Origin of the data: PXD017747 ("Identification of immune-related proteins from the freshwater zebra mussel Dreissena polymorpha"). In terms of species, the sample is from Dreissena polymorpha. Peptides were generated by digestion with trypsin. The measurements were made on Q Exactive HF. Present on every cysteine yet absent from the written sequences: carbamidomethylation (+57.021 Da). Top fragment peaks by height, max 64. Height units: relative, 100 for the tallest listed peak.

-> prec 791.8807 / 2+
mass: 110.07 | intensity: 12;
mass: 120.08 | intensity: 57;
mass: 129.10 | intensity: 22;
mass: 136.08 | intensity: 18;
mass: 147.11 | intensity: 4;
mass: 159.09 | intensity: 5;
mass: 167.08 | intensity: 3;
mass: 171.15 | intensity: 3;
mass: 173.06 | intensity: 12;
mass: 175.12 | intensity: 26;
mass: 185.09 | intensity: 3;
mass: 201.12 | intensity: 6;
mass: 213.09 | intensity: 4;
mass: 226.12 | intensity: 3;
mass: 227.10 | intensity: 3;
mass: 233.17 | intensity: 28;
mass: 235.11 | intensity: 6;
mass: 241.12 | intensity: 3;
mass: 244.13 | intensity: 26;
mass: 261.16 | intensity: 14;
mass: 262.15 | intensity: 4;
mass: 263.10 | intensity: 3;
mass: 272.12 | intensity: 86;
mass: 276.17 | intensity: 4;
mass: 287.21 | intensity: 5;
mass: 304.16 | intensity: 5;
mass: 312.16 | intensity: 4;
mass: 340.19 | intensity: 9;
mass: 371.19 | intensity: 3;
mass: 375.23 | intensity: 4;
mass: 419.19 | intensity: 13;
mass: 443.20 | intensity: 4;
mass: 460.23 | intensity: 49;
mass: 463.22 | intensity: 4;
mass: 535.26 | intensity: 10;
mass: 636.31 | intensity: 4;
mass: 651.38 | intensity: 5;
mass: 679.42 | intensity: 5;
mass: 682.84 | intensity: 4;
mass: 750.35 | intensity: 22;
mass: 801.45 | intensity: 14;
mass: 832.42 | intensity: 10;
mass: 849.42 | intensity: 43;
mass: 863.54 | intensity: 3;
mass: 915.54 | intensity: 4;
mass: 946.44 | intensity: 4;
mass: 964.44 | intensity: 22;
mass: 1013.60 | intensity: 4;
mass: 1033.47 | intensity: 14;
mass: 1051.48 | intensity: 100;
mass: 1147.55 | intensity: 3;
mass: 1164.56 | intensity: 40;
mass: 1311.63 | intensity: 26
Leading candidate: DGVFLSDVNTGW(ox)TR
Certainty: 75%
Alternative assignments: -
Peak identities:
  120.08 immonium F
  159.09 immonium W
  173.06 b2
  175.12 y1
  201.12 int. LS
  233.17 int. FL-CO
  244.13 a3
  261.16 int. FL
  272.12 b3
  276.17 y2
  304.16 int. GVF
  419.19 b4
  460.23 y3-H2O
  463.22 int. FLSD
  535.26 y4
  636.31 y5
  750.35 y6
  849.42 y7
  946.44 y8-H2O
  964.44 y8
  1033.47 y9-H2O
  1051.48 y9
  1147.55 y10-NH3
  1164.56 y10
  1311.63 y11